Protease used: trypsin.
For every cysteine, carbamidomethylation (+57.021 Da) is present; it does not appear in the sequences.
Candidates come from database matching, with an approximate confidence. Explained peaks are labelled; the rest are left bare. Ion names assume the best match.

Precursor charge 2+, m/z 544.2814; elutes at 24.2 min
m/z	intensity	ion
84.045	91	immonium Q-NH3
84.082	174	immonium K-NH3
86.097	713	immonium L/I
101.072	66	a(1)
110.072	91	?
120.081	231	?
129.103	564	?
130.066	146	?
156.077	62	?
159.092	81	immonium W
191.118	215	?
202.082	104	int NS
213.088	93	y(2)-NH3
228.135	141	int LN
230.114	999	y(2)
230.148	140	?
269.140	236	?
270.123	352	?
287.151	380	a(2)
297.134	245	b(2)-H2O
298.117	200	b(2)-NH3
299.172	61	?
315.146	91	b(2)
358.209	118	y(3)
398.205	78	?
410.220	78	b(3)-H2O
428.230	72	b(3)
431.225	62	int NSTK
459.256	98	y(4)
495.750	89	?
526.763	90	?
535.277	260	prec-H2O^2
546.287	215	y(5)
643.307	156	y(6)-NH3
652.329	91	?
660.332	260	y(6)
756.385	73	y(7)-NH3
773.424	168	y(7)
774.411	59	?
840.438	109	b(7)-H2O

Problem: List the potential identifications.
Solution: QWLNSTKPN [99%]

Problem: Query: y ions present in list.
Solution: y2, y3, y4, y5, y6 and y7.

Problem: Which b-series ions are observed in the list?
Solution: b2 and b3.